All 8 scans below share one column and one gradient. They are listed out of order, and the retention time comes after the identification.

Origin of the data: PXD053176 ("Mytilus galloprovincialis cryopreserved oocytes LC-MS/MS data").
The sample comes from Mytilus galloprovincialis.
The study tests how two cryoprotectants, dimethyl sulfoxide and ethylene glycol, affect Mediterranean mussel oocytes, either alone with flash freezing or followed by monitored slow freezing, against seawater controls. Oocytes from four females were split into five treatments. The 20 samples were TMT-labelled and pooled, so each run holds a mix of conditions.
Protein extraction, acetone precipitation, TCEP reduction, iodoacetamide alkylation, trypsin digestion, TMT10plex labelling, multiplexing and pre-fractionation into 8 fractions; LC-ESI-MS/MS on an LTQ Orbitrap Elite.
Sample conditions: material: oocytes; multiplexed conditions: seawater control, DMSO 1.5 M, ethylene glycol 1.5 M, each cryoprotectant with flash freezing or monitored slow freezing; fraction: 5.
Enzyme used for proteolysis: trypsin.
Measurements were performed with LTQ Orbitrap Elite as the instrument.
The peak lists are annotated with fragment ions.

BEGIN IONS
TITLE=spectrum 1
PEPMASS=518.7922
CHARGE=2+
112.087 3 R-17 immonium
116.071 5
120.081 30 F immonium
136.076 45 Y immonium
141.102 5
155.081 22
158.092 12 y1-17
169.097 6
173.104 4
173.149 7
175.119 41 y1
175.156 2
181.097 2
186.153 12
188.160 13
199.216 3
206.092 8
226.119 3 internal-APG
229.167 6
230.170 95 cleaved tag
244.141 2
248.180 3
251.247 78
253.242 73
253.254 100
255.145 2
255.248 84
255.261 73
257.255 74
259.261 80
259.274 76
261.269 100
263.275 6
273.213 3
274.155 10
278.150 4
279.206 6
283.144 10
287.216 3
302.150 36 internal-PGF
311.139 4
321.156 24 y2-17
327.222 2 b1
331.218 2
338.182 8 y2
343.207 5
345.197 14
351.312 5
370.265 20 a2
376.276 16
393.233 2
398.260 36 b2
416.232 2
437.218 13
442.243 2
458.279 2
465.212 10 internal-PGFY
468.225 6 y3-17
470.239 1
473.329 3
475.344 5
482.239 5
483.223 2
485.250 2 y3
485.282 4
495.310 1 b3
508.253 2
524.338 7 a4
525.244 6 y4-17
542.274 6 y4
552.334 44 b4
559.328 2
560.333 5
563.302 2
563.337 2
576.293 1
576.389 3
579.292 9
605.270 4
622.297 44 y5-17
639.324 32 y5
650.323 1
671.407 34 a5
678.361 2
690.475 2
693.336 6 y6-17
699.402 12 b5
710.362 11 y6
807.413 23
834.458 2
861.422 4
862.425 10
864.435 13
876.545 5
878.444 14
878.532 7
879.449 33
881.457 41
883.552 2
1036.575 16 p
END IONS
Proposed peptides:
- [TMT6plex]-PAPGFYR, 99%
Eluted at 82.7 min

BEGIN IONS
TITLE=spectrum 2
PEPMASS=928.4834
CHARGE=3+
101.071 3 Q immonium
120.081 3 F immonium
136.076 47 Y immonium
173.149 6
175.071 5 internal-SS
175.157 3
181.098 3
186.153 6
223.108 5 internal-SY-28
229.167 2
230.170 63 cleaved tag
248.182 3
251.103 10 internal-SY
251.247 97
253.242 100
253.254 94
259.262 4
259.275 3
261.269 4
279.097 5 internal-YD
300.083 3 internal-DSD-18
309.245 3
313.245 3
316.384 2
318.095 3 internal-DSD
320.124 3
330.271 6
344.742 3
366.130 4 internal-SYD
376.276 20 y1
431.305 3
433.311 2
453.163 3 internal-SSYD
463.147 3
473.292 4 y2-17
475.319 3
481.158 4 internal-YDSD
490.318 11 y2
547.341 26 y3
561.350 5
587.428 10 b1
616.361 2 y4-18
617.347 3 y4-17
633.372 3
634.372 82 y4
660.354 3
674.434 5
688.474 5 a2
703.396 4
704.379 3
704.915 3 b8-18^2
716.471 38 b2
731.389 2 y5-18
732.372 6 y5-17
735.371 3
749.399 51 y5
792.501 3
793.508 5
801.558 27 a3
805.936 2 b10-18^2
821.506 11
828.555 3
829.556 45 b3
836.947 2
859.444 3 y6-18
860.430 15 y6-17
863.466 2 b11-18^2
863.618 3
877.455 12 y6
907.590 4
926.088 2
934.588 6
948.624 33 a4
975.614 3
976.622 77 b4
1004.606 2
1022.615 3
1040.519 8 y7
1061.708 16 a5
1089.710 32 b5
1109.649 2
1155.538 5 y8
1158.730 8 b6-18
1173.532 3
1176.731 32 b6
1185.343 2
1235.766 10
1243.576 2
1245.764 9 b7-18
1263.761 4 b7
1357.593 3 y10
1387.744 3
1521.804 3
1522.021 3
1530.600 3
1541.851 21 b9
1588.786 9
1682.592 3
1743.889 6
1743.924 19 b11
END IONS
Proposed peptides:
- [TMT6plex]-K[TMT6plex]ELFISSYDSDYQN[Deamidated]SGNK[TMT6plex], 99%
Eluted at 121.6 min

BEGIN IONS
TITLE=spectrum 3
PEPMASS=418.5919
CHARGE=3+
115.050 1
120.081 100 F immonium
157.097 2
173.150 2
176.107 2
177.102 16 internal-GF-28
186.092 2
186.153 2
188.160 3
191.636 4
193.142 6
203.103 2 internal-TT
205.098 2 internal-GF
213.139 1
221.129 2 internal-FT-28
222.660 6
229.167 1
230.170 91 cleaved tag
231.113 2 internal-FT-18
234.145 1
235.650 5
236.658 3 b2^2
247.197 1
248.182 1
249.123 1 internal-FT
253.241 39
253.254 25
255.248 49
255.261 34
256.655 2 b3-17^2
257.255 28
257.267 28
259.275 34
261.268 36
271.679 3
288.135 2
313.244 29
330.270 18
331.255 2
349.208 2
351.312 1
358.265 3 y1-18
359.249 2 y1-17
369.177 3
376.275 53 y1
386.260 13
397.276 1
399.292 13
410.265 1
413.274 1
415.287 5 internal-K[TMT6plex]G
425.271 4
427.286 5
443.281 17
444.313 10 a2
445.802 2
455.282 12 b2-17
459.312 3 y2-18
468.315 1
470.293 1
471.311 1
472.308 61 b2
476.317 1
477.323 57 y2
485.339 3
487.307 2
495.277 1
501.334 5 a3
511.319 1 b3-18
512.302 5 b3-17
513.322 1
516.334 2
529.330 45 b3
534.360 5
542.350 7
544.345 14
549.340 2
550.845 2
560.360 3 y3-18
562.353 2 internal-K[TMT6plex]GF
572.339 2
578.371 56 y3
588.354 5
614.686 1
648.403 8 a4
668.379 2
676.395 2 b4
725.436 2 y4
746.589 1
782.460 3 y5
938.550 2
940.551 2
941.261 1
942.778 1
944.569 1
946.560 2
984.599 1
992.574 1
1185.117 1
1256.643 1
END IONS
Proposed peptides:
- NK[TMT6plex]GFTTK[TMT6plex], 98%
Eluted at 56.8 min

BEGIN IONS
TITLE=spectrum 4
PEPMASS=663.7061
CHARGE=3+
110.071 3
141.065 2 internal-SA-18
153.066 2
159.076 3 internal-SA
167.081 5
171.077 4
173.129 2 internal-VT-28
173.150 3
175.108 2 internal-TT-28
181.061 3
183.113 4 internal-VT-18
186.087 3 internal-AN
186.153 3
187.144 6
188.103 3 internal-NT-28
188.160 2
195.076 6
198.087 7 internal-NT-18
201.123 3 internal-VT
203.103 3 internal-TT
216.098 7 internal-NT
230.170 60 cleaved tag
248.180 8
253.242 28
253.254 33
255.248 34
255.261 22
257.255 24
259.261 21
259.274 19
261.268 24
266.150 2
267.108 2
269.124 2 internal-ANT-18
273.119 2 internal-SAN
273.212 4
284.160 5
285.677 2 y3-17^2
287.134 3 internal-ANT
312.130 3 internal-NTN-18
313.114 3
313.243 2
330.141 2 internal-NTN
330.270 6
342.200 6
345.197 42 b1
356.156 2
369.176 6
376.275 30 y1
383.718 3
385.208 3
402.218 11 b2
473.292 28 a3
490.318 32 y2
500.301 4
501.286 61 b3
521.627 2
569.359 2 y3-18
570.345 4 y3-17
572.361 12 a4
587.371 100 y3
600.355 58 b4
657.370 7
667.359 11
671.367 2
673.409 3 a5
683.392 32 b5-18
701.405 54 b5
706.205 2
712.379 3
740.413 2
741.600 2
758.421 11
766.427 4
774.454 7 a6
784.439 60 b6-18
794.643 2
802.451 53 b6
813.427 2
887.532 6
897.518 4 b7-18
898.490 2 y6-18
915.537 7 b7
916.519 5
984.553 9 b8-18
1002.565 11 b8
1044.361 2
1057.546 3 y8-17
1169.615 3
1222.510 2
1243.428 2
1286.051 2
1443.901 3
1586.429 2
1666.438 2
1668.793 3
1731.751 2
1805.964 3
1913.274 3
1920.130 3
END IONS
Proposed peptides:
- [TMT6plex]-N[Deamidated]GVVTTISANTNPNK[TMT6plex], 90%
- [TMT6plex]-N[Deamidated]GVVTTISATNNPNK[TMT6plex], 10%
Two adjacent residues could be the other way round.
Eluted at 102.4 min

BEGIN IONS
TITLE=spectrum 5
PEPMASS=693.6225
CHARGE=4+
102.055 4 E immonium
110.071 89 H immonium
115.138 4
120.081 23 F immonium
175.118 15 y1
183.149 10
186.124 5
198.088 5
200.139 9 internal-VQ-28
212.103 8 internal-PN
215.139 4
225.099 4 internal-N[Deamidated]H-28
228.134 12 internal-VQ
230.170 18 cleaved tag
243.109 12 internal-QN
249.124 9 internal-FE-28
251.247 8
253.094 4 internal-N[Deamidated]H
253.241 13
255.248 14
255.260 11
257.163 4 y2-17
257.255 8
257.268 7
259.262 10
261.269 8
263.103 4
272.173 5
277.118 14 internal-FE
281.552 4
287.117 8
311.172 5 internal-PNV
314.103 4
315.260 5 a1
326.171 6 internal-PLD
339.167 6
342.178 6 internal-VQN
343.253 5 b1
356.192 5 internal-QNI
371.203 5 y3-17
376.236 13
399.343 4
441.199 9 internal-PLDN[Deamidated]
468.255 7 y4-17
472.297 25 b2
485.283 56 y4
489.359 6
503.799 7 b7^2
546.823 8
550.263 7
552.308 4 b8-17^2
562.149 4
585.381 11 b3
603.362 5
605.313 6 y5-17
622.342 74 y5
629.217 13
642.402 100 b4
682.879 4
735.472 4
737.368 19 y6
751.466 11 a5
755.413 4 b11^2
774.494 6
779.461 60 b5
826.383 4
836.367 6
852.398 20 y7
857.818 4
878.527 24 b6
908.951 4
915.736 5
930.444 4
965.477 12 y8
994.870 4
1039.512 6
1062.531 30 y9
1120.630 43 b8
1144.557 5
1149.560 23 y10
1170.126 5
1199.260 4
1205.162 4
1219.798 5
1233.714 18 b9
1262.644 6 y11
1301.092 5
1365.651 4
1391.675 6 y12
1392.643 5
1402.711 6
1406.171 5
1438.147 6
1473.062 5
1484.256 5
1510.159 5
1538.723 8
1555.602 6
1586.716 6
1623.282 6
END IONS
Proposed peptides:
- [TMT6plex]-LELGHVQNIFEISPLDN[Deamidated]HPNVR, 99%
Eluted at 149.3 min

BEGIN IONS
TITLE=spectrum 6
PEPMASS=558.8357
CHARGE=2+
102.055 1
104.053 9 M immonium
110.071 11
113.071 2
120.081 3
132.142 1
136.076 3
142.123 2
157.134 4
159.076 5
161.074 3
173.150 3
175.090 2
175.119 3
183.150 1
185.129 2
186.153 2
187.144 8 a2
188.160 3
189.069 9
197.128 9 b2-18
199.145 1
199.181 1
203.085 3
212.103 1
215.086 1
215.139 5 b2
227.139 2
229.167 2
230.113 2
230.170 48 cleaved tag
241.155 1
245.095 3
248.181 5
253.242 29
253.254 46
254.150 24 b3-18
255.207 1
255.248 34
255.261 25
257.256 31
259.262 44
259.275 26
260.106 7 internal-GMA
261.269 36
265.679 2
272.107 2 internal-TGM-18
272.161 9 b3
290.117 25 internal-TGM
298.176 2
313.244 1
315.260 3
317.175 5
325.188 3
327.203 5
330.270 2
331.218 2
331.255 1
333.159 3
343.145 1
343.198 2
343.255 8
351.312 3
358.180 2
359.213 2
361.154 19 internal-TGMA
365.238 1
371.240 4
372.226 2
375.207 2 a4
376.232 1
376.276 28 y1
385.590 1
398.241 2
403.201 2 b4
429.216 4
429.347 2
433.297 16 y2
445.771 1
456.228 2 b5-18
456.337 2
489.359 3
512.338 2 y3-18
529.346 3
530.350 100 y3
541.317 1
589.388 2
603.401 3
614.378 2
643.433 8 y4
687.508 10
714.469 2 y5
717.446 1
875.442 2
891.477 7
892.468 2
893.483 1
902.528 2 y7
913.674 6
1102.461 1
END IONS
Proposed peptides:
- ITGMAIPGK[TMT6plex], 99%
Eluted at 94.9 min

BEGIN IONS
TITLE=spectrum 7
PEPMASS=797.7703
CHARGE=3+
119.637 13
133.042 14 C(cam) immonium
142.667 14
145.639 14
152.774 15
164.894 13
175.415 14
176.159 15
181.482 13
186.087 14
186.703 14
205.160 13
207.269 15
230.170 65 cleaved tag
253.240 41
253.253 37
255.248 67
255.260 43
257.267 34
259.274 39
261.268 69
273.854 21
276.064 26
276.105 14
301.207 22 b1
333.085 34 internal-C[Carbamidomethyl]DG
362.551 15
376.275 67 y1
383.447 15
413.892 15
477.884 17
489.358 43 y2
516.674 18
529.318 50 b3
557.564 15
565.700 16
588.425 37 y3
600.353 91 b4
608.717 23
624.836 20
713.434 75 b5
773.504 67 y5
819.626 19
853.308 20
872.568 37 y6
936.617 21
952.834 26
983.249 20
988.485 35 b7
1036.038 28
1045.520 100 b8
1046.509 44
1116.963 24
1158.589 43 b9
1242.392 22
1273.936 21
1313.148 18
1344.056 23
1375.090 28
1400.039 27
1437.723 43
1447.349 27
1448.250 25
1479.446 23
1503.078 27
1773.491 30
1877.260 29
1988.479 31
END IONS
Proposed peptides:
- [TMT6plex]-ALN[Deamidated]ALC[Carbamidomethyl]DGLMTEVGQVLK[TMT6plex], 98%
Eluted at 192.1 min

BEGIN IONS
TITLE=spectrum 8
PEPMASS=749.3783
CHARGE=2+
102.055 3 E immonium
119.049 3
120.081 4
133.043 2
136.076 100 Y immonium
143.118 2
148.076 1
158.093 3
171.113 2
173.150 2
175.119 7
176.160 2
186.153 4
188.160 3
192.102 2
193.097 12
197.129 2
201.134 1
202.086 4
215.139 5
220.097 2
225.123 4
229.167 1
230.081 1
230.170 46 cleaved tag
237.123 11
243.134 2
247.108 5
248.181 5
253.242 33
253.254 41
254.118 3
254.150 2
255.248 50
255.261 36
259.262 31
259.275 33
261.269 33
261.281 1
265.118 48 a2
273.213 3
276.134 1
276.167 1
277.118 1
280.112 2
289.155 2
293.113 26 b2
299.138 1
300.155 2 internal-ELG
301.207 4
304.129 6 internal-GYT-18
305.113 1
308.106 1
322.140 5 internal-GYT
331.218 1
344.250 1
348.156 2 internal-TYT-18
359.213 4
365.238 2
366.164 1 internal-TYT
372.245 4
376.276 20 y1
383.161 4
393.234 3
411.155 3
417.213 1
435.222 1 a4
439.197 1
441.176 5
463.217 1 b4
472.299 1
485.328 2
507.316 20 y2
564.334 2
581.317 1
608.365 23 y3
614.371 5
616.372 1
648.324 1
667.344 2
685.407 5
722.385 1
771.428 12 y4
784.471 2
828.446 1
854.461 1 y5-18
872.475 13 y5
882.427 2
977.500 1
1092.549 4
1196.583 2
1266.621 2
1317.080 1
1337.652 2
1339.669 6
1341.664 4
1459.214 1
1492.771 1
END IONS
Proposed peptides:
- YELGYTYTMK[TMT6plex], 99%
Eluted at 111.5 min